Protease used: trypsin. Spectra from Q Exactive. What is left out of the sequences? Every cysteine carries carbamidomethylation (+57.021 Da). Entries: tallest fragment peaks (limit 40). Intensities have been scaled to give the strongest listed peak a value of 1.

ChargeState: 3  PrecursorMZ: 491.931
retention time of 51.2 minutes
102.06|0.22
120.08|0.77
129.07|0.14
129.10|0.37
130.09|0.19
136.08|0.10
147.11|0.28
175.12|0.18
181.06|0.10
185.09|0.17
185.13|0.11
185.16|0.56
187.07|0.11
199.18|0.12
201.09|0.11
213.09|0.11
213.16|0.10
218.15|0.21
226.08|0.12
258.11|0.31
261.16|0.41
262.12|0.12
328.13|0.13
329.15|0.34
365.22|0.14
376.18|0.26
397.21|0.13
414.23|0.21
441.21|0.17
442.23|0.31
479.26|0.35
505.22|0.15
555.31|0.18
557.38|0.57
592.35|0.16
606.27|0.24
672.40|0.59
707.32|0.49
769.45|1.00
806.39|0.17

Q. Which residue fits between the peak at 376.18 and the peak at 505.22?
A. The interval measures 129.04 and matches glutamate (E), residue mass 129.04.

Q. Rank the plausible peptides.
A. {"AGEAIIIVTTEDGGK": 0.99}

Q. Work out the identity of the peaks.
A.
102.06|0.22 [E immonium]
120.08|0.77 [n/a]
129.07|0.14 [b2]
129.10|0.37 [y1-18]
130.09|0.19 [y1-17]
136.08|0.10 [n/a]
147.11|0.28 [y1]
175.12|0.18 [n/a]
181.06|0.10 [n/a]
185.09|0.17 [n/a]
185.13|0.11 [n/a]
185.16|0.56 [n/a]
187.07|0.11 [n/a]
199.18|0.12 [n/a]
201.09|0.11 [n/a]
213.09|0.11 [n/a]
213.16|0.10 [n/a]
218.15|0.21 [n/a]
226.08|0.12 [n/a]
258.11|0.31 [b3]
261.16|0.41 [y3]
262.12|0.12 [n/a]
328.13|0.13 [n/a]
329.15|0.34 [b4]
365.22|0.14 [n/a]
376.18|0.26 [y4]
397.21|0.13 [n/a]
414.23|0.21 [a5]
441.21|0.17 [n/a]
442.23|0.31 [b5]
479.26|0.35 [n/a]
505.22|0.15 [y5]
555.31|0.18 [b6]
557.38|0.57 [n/a]
592.35|0.16 [n/a]
606.27|0.24 [y6]
672.40|0.59 [n/a]
707.32|0.49 [y7]
769.45|1.00 [n/a]
806.39|0.17 [y8]